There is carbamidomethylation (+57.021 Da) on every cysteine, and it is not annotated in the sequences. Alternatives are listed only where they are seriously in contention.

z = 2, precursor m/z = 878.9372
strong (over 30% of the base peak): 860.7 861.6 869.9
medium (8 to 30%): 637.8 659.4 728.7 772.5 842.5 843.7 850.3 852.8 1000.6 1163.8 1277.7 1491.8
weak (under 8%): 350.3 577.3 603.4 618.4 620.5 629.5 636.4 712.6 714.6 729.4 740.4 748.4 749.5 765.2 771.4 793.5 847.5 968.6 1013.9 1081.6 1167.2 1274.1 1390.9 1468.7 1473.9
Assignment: QHTINYEVLCNLSR(+10.01), probability 0.99
Theoretical neutral mass: 1755.8602 Da
Error: -0.2 ppm
Explained intensity: 41%
Bonds covered: 7 of 13
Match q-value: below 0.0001
Taxon: Staphylococcus aureus
Order not fixed by the main ion series: Q1-H2, E7-V8, C10-R14
Explained peaks: precursor-H2O++ (869.9), y10 (1277.7), y6 (772.5), y5 (659.4), y12 (1491.8), y9 (1163.8), y8 (1000.6), b6-NH3 (740.4), b9-NH3 (1081.6), b8-NH3 (968.6), b5-NH3 (577.3), y11 (1390.9), b12-NH3 (1468.7), a6 (729.4), b3-NH3 (350.3), y12-H2O (1473.9)

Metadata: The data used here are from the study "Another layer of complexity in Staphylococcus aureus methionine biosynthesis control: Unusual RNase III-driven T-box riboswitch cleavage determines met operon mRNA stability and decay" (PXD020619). Sample: Staphylococcus aureus subsp. aureus str. Newman. The proteins underwent trypsin digestion. Low-resolution MS/MS; allow 0.5 m/z on fragment masses.